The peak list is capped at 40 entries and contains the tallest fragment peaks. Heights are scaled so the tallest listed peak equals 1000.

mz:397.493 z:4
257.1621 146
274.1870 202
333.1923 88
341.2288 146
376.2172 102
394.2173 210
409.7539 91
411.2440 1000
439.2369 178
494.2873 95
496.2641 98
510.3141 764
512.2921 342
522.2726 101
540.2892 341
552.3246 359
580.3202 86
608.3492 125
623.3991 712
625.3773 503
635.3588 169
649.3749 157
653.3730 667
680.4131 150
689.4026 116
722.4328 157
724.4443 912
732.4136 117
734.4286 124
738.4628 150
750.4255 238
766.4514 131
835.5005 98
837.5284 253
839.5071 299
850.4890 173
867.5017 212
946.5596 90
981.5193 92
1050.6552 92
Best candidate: PLARPNTLTLVHVR [firm]
Mods: none; Formula: C71H123N23O18; Explained intensity: 51%; Cleavages seen: 7 of 13; Source protein: Nuclear pore complex protein Nup155 (Nup155, Q99P88); Residues: 378-391; Peptide ends: one end was not made by the enzyme; Stretches of unproven order: P1-N6, V13-R14
Matched peaks:
257.1621 146 y2-NH3+
274.1870 202 y2+
333.1923 88 none
341.2288 146 internal LAR
376.2172 102 none
394.2173 210 y3-NH3+
409.7539 91 none
411.2440 1000 y3+
439.2369 178 internal ARPN
494.2873 95 none
496.2641 98 none
510.3141 764 y4+
512.2921 342 none
522.2726 101 none
540.2892 341 none
552.3246 359 none
580.3202 86 none
608.3492 125 none
623.3991 712 y5+
625.3773 503 none
635.3588 169 none
649.3749 157 b6+
653.3730 667 none
680.4131 150 none
689.4026 116 none
722.4328 157 a7+
724.4443 912 y6+
732.4136 117 b7-H2O+
734.4286 124 none
738.4628 150 none
750.4255 238 b7+
766.4514 131 none
835.5005 98 none
837.5284 253 y7+
839.5071 299 none
850.4890 173 none
867.5017 212 none
946.5596 90 none
981.5193 92 none
1050.6552 92 none

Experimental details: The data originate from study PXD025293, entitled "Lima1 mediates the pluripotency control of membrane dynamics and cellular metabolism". The sample under study is from Mus musculus. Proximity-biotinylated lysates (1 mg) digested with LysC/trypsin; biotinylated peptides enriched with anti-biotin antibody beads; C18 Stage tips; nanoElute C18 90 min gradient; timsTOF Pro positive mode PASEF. Conditions of this sample: treatment: proximity-dependent biotinylation of Lima1 interactors; extract: anti-biotin antibody enrichment of biotinylated peptides. Digestion protease: trypsin. Spectra were acquired on timsTOF Pro. Fragment peaks have been charge-reduced to 1+ wherever their charge could be determined.